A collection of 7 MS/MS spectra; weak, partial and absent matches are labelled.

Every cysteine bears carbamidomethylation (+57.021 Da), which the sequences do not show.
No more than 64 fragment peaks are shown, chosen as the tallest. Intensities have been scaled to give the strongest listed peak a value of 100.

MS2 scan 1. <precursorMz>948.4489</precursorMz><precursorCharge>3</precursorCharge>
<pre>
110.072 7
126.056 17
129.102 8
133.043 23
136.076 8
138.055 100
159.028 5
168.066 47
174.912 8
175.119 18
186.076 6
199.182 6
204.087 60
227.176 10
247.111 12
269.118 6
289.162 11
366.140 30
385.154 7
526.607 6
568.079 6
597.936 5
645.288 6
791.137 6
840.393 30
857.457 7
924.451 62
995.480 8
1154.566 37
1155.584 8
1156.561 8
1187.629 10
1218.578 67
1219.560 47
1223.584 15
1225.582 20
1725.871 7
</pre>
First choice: none found
Precursor neutral mass: 2842.325 Da

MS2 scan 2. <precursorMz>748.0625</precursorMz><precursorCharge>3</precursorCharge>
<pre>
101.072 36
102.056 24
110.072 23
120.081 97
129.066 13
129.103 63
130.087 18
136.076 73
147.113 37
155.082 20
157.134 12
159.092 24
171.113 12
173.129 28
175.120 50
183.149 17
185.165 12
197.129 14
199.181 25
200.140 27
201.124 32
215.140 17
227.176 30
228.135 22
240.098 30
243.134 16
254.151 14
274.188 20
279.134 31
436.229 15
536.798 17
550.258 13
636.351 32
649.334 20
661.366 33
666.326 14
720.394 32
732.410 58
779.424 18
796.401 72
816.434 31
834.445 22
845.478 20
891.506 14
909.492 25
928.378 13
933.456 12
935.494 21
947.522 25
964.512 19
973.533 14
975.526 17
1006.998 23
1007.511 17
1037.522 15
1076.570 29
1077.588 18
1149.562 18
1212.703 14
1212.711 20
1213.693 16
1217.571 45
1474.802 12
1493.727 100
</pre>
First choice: unidentified
Precursor neutral mass: 2241.166 Da

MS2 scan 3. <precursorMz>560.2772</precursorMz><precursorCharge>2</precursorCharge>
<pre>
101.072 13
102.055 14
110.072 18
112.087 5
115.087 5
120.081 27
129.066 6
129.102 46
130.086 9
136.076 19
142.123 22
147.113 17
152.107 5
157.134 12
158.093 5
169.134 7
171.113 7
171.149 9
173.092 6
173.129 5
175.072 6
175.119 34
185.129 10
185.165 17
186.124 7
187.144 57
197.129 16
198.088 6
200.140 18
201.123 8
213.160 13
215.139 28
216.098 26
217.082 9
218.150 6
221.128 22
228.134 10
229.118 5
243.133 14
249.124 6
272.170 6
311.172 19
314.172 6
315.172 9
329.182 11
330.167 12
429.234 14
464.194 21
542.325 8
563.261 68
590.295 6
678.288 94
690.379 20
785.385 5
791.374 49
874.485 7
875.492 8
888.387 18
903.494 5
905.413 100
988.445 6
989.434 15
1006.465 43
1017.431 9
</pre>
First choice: no peptide assigned
Precursor neutral mass: 1118.540 Da

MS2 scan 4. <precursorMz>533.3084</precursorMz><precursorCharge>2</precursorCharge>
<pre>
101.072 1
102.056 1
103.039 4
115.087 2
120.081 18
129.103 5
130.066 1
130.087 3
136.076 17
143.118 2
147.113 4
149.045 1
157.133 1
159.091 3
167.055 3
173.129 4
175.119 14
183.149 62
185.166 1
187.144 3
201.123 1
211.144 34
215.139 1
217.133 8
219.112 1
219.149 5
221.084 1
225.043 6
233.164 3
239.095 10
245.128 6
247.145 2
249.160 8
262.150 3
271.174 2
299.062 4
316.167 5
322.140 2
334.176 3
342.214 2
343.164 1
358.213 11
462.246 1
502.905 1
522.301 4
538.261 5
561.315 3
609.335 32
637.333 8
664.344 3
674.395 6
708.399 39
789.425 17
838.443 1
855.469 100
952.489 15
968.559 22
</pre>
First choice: unknown
Precursor neutral mass: 1064.602 Da

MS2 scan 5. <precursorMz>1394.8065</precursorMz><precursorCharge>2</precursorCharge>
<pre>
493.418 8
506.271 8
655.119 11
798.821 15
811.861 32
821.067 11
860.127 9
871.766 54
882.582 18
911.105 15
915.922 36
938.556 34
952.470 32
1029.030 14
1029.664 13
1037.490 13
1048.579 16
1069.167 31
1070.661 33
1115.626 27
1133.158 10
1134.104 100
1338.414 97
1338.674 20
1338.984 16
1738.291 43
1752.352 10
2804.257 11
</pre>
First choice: none found
Precursor neutral mass: 2787.598 Da

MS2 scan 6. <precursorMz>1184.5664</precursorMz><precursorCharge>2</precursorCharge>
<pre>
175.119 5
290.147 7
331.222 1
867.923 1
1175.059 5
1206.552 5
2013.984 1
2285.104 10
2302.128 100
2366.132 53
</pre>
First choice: none found
Precursor neutral mass: 2367.118 Da

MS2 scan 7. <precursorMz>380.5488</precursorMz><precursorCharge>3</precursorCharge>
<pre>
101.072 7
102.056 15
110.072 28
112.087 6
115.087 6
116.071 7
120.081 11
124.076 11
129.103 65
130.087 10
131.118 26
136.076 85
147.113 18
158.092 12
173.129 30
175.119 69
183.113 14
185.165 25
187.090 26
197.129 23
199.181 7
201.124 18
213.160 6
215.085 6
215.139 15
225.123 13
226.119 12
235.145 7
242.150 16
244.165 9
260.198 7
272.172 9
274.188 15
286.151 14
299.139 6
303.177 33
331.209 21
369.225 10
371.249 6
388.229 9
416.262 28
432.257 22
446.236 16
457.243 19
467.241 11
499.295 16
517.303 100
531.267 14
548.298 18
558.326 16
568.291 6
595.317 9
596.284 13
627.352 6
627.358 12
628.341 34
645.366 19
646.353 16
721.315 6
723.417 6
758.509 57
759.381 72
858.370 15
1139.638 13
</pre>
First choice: RFYEKLQR (fairly high)
From protein: Acetyl-CoA carboxylase, putative (Tb08.10K10.720, Q57YR7); Organism: Trypanosoma brucei; Precursor neutral mass: 1138.625 Da
Peak identities: 101.072: imm Q; 102.056: imm E; 112.087: imm R-NH3; 120.081: imm F; 136.076: imm Y; 158.092: y1-NH3; 175.119: y1; 286.151: y2-NH3; 303.177: y2; 416.262: y3; 467.241: b3; 568.291: a4; 596.284: b4; 1139.638: parent

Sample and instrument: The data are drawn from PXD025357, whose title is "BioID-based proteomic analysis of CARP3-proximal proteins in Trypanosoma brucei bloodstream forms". Species: Trypanosoma brucei. Proteins were cut into peptides with trypsin. The spectra were recorded on Q Exactive. Note that fragments of known charge are reported as if singly charged.